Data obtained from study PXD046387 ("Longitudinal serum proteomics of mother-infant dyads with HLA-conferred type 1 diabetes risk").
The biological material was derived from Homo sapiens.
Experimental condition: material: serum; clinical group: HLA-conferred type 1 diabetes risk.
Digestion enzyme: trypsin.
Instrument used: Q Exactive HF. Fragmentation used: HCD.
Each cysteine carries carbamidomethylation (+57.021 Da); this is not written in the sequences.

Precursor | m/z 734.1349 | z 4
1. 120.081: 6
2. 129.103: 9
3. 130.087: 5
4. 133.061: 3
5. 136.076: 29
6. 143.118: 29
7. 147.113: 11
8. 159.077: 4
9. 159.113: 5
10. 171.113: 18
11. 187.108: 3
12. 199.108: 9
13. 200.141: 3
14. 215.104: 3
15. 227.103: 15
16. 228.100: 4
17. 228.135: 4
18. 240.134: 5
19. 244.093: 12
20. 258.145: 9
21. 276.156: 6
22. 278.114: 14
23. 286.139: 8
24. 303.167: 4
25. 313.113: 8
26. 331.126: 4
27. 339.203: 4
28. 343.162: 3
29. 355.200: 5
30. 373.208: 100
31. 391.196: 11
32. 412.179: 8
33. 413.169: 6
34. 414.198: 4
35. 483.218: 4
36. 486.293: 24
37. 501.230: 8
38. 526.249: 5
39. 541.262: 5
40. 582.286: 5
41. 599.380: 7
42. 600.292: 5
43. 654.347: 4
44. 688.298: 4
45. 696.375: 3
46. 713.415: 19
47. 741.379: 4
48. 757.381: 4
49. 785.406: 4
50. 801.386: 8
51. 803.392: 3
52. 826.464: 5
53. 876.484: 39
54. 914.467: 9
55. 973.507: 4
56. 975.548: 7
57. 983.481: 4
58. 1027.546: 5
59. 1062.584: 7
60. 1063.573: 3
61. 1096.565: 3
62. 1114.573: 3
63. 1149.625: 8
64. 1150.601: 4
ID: AVDQSVLLM(+15.99)KPDAELSASSVYNLLPEK (0.99)
Elemental formula: C129H213N31O44S | Precursor mass error: +0.1 ppm | Explained intensity: 83% | Bonds covered: 19 of 26 | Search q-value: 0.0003 | Source protein: Alpha-2-macroglobulin (A2M, P01023) | Position in protein: 599-625 | Neutral mass: 2932.510 Da
Peak labels: 129.103 y1-H2O; 130.087 y1-NH3; 136.076 immonium Y; 143.118 a2; 147.113 y1; 159.077 internal SA; 171.113 b2; 187.108 y3++; 199.108 internal PE-CO; 200.141 internal NL-CO; 215.104 internal VD; 227.103 internal PE; 228.135 internal NL; 244.093 internal DQ; 258.145 a3; 276.156 y2; 278.114 internal YN; 286.139 b3; 313.113 internal DQS-H2O; 331.126 internal DQS; 343.162 internal VDQ; 355.200 y3-H2O; 373.208 y3; 391.196 internal YNL; 413.169 internal PDAE; 414.198 b4; 483.218 b5-H2O; 486.293 y4; 501.230 b5; 526.249 internal PDAEL; 582.286 b6-H2O; 599.380 y5; 600.292 b6; 654.347 y12++; 713.415 y6; 757.381 b14++; 826.464 b8; 876.484 y7; 973.507 b9; 975.548 y8; 1062.584 y9; 1149.625 y10